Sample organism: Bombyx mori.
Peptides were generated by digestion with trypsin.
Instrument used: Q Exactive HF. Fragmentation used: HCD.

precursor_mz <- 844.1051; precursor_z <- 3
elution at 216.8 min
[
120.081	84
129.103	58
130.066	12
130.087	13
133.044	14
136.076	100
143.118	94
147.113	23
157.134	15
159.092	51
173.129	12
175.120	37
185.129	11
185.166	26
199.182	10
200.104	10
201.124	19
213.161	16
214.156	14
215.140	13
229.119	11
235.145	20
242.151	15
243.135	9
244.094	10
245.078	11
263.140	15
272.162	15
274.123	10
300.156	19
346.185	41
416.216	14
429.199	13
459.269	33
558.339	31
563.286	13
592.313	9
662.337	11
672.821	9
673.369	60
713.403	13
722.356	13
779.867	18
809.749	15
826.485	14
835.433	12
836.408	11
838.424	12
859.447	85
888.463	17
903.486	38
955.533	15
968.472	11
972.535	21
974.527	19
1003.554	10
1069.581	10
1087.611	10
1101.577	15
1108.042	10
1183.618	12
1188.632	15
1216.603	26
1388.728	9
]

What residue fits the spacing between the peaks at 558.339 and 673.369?
The gap amounts to 115.030; the matching residue is aspartate (D) at residue mass 115.027.

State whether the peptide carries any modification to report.
The answer is no.

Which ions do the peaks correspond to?
175.120 = y1 +R; 346.185 = y3 +GN; 459.269 = y4 +I; 558.339 = y5 +V; 673.369 = y6 +D; 859.447 = y7 +W; 972.535 = y8 +L; 1101.577 = y9 +E; 1216.603 = y10 +D; 263.140 = b2 +VY; 713.403 = b6; 826.485 = b7 +L; 955.533 = b8 +E; 1069.581 = b9 +N; 1183.618 = b10 +N; 592.313 = b10++; 779.867 = b13++ +MDE; 836.408 = b14++ +L; 235.145 = a2; 838.424 = precursor-NH3+++; 173.129 = int. VT-CO; 185.166 = int. VI-CO; 201.124 = int. VT; 213.161 = int. VI; 215.140 = int. LE-CO; 243.135 = int. LE; 244.094 = int. EN; 245.078 = int. DE; 136.076 = Y immonium; 159.092 = W immonium

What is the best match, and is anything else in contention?
VYVTHLLENNMDELWDVIGNR [0.90]